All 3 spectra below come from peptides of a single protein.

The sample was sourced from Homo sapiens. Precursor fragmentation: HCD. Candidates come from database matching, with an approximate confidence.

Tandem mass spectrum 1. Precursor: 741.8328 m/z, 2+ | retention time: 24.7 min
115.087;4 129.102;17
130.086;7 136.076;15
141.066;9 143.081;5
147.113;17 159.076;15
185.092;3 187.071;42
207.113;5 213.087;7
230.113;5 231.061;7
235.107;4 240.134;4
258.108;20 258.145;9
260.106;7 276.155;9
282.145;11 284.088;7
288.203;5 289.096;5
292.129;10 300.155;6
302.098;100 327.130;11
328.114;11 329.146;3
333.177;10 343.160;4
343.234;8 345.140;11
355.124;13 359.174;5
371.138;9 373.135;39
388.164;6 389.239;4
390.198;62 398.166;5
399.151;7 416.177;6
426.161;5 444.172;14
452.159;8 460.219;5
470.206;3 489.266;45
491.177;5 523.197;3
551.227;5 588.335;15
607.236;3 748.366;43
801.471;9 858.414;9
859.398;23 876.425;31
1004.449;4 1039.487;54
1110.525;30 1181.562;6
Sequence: ADDAAYQC(cam)VVGGEK
Match probability: 99%
Matched peaks: {"internal-AA-CO": 115.087, "y1-H2O+": 129.102, "y1-NH3+": 130.086, "imm Y": 136.076, "internal-AA": 143.081, "y1+": 147.113, "a2+": 159.076, "b2+": 187.071, "internal-AY-CO": 207.113, "internal-DD": 231.061, "internal-AY": 235.107, "internal-DAA": 258.108, "y2-H2O+": 258.145, "internal-C(cam)V": 260.106, "y2+": 276.155, "b3-H2O+": 284.088, "internal-QC(cam)": 289.096, "internal-YQ": 292.129, "b3+": 302.098, "y3+": 333.177, "internal-VGGE": 343.160, "a4+": 345.140, "b4-H2O+": 355.124, "internal-C(cam)VV": 359.174, "b4+": 373.135, "internal-QC(cam)V": 388.164, "y4+": 390.198, "a5+": 416.177, "b5-H2O+": 426.161, "b5+": 444.172, "internal-YQC(cam)": 452.159, "y5+": 489.266, "internal-AYQC(cam)": 523.197, "internal-YQC(cam)V": 551.227, "y6+": 588.335, "b6+": 607.236, "y7+": 748.366, "y8-H2O+": 858.414, "y8-NH3+": 859.398, "y8+": 876.425, "y9+": 1039.487, "y10+": 1110.525, "y11+": 1181.562}

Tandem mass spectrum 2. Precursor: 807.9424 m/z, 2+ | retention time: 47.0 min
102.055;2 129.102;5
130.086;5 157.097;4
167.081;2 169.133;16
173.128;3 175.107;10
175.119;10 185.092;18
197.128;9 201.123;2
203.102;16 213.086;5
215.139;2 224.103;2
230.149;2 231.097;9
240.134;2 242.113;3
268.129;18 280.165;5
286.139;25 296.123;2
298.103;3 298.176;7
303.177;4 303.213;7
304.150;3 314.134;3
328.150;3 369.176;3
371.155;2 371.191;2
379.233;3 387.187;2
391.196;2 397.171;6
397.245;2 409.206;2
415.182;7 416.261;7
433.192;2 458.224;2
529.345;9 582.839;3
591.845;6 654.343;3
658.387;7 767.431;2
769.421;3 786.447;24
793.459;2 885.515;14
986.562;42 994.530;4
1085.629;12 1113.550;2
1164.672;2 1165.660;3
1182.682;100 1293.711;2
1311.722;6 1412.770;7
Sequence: TTTEPVTVQEILQR
Match probability: 99%
Matched peaks: {"imm E": 102.055, "internal-PV-CO": 169.133, "internal-VT-CO": 173.128, "a2+": 175.107, "y1+": 175.119, "b2-H2O+": 185.092, "internal-PV": 197.128, "internal-VT": 201.123, "b2+": 203.102, "internal-TE-H2O": 213.086, "internal-TE": 231.097, "internal-PVT-H2O": 280.165, "b3-H2O+": 286.139, "internal-PVT": 298.176, "y2+": 303.177, "b3+": 304.150, "internal-TEP": 328.150, "internal-QEI": 371.191, "internal-PVTV": 397.245, "b4-H2O+": 415.182, "y3+": 416.261, "b4+": 433.192, "internal-TVQE": 458.224, "y4+": 529.345, "y10-H2O++": 582.839, "y10++": 591.845, "internal-PVTVQE": 654.343, "y5+": 658.387, "y6-NH3+": 769.421, "y6+": 786.447, "y7+": 885.515, "y8+": 986.562, "y9+": 1085.629, "y10-H2O+": 1164.672, "y10-NH3+": 1165.660, "y10+": 1182.682, "y11-H2O+": 1293.711, "y11+": 1311.722, "y12+": 1412.770}

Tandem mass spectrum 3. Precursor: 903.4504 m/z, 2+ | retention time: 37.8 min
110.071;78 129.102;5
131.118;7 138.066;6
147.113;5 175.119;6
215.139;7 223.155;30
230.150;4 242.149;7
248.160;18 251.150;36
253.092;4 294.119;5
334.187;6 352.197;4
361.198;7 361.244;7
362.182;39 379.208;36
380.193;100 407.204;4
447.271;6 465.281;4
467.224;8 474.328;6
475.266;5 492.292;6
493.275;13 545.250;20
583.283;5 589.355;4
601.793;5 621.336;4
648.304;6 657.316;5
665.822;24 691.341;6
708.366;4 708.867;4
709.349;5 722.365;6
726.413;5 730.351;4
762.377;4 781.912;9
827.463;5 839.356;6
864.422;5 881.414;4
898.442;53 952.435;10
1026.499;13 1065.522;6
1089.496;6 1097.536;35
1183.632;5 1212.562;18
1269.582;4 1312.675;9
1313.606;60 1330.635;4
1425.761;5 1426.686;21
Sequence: ELHITDAQPAFTGSYR
Match probability: 99%
Matched peaks: {"imm H": 110.071, "y1+": 175.119, "a2+": 215.139, "internal-LH-CO": 223.155, "internal-LH": 251.150, "a3+": 352.197, "b3-H2O+": 362.182, "b3+": 380.193, "y3-H2O+": 407.204, "a4+": 465.281, "internal-HITD": 467.224, "b4-H2O+": 475.266, "b4+": 493.275, "y5+": 583.283, "y12-H2O++": 648.304, "b13++": 691.341, "b6+": 709.349, "y6+": 730.351, "b7-H2O+": 762.377, "y8-NH3+": 881.414, "y8+": 898.442, "y9+": 1026.499, "y10+": 1097.536, "y11+": 1212.562, "y12+": 1313.606, "y13+": 1426.686}

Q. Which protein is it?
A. Myosin-binding protein C, cardiac-type (MYBPC3, Q14896).

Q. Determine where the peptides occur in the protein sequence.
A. ELHITDAQPAFTGSYR (223-238), ADDAAYQCVVGGEK (429-442), TTTEPVTVQEILQR (957-970).

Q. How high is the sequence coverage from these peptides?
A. Coverage = 44/1274 residues = 3%.